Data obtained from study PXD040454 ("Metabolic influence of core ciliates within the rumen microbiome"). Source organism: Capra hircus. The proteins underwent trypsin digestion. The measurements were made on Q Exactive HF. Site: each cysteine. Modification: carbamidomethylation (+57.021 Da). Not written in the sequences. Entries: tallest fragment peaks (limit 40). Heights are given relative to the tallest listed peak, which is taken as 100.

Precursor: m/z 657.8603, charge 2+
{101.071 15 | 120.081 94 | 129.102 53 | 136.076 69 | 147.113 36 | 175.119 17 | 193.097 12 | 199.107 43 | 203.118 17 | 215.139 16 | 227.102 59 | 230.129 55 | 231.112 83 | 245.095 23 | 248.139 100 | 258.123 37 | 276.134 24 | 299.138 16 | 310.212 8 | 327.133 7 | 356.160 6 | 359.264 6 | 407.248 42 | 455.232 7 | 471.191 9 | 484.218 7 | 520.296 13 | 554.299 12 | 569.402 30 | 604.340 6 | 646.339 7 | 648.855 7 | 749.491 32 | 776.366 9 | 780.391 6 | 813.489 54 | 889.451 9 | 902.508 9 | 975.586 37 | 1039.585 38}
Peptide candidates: {"QFPEPM[+15.9949]PLVLK": "98%"}
PTMs: oxidation on M6
Formula: C62H99N13O16S
Share of listed intensity explained: 70%
Protein: BPI fold containing family B member 2 (BPIFB2, A0A452G941)
Protein positions: 308-318
Explained peaks:
{101.071 15 [a1+] | 120.081 94 [imm(F)] | 129.102 53 [y1-H2O+] | 136.076 69 [unknown] | 147.113 36 [y1+] | 175.119 17 [unknown] | 193.097 12 [unknown] | 199.107 43 [int(PE-CO)] | 203.118 17 [unknown] | 215.139 16 [unknown] | 227.102 59 [int(PE)] | 230.129 55 [unknown] | 231.112 83 [unknown] | 245.095 23 [int(PM[+15.9949])] | 248.139 100 [a2+] | 258.123 37 [b2-H2O+] | 276.134 24 [b2+] | 299.138 16 [unknown] | 310.212 8 [int(PLV)] | 327.133 7 [unknown] | 356.160 6 [b3-NH3+] | 359.264 6 [y3+] | 407.248 42 [y7++] | 455.232 7 [int(PM[+15.9949]PL)] | 471.191 9 [int(PEPM[+15.9949])] | 484.218 7 [b4-H2O+] | 520.296 13 [y9++] | 554.299 12 [int(PM[+15.9949]PLV)] | 569.402 30 [y5+] | 604.340 6 [unknown] | 646.339 7 [unknown] | 648.855 7 [prec-H2O++] | 749.491 32 [y7-CH4SO+] | 776.366 9 [unknown] | 780.391 6 [unknown] | 813.489 54 [y7+] | 889.451 9 [unknown] | 902.508 9 [unknown] | 975.586 37 [y9-CH4SO+] | 1039.585 38 [y9+]}